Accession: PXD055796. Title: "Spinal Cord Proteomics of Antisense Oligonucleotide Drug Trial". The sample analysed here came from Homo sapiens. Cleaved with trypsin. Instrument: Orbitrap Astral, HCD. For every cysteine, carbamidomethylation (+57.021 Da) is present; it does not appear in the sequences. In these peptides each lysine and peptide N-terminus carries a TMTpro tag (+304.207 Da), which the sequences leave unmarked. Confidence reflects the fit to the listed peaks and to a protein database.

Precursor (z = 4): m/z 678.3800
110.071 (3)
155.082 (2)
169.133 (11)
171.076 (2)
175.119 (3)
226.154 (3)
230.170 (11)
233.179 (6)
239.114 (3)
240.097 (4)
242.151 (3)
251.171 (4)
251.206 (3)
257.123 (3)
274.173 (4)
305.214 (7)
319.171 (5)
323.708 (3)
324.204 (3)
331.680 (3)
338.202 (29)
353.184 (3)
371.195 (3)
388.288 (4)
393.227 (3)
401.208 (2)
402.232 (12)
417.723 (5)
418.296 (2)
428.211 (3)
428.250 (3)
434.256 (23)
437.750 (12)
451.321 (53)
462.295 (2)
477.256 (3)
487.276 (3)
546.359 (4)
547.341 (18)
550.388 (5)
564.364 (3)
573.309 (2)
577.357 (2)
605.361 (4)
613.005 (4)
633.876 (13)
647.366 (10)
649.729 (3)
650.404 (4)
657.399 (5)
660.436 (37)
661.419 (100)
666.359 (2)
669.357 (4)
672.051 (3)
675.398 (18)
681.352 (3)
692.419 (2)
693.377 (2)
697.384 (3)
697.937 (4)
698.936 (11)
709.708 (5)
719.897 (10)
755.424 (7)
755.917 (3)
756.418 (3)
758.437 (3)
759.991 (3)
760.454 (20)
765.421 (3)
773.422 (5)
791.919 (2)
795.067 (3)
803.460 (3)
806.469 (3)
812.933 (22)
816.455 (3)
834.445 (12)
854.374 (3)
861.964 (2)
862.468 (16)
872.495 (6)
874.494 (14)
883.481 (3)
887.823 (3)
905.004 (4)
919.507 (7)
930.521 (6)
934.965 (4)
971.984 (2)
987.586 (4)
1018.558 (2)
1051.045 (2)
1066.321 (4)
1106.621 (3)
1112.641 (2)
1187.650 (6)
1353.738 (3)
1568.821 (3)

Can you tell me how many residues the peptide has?
20 residues.

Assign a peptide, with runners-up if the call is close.
1. EIQQALVDAGDKPATFVGSR, secure

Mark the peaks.
175.119,y(1)
305.214,tag ion
319.171,y(3)
401.208,y(4)-17
417.723,y(8)^2
434.256,b(1)
547.341,b(2)
605.361,internal GDK
613.005,y(15)^3
633.876,y(9)^2
666.359,y(6)
675.398,b(3)
719.897,y(11)^2
755.424,y(12)^2
803.460,b(4)
812.933,y(13)^2
834.445,y(8)
862.468,y(14)^2
874.494,b(5)
930.521,b(12)-17^2
987.586,b(6)
1018.558,y(17)^2
1187.650,b(17)-18^2